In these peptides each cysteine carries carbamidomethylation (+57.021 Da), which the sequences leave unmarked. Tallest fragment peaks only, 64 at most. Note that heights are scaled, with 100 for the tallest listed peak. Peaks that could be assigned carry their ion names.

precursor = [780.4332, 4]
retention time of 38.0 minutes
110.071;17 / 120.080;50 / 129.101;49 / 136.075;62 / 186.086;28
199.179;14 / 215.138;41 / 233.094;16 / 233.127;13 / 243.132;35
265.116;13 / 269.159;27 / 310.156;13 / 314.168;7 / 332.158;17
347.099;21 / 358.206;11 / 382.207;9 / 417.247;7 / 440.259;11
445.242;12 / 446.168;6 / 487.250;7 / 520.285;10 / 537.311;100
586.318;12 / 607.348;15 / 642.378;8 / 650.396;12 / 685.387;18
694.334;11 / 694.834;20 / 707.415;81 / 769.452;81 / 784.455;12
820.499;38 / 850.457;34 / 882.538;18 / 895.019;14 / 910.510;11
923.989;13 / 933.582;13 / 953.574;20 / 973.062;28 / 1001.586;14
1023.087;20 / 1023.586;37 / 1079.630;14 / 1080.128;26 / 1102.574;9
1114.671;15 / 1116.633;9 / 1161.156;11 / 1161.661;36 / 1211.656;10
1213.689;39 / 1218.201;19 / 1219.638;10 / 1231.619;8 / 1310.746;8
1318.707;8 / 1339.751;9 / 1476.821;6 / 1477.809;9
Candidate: unidentified
Observed mass: 3117.704 Da

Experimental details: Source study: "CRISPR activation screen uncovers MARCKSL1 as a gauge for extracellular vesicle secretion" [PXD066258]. Organism of origin: Homo sapiens. Proteins were subjected to digestion with trypsin. Acquired with HCD fragmentation.